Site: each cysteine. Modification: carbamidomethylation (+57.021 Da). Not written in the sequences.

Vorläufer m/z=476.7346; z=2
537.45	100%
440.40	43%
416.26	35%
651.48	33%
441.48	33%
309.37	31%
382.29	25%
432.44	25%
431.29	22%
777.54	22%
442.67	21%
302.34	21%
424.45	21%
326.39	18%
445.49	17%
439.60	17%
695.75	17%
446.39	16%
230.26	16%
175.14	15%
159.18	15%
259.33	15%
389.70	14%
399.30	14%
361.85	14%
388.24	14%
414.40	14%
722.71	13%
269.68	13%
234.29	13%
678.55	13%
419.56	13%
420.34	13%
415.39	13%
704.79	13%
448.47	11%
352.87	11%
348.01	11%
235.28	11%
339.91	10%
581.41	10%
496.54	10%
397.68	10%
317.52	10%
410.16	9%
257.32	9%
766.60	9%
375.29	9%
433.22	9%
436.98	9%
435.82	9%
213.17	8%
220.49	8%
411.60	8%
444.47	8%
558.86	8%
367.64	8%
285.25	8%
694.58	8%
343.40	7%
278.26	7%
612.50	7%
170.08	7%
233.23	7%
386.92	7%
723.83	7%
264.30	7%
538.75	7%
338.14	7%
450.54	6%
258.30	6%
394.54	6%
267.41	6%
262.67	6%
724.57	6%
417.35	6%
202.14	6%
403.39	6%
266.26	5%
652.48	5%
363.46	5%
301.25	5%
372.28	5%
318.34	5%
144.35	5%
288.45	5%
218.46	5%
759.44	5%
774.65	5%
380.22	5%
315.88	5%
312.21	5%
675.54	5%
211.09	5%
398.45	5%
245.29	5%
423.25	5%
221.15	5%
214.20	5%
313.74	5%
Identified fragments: 175.14 y1 +R, 343.40 y3 +PA, 440.40 y4 +P, 537.45 y5 +P, 651.48 y6 +N, 766.60 y7 +D, 302.34 b2 +WD, 416.26 b3 +N, 399.30 b3-NH3, 388.24 a3, 326.39 y6^2+ or y3-NH3, 417.35 b3 M+1, 652.48 y6 M+1
Possible sequences:
1. WDNPPPAR (prob. 98%)
Modifications: none
Elemental formula: C43H61N13O12
Explained intensity: 27%
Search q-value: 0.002
Source protein: Serine/arginine repetitive matrix protein 1 (Srrm1, Q6AWQ1)
Organism: Drosophila melanogaster
Order taken from the database: P6-A7

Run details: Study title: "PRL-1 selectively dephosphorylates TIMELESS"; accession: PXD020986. Derived from Drosophila melanogaster. The sample: strain: S2; material: cells, immunoprecipitated gel band. Proteolytic enzyme: trypsin. For these measurements the instrument was LTQ Orbitrap Elite and fragmentation was done by CID. Low-resolution MS/MS; allow 0.5 m/z on fragment masses.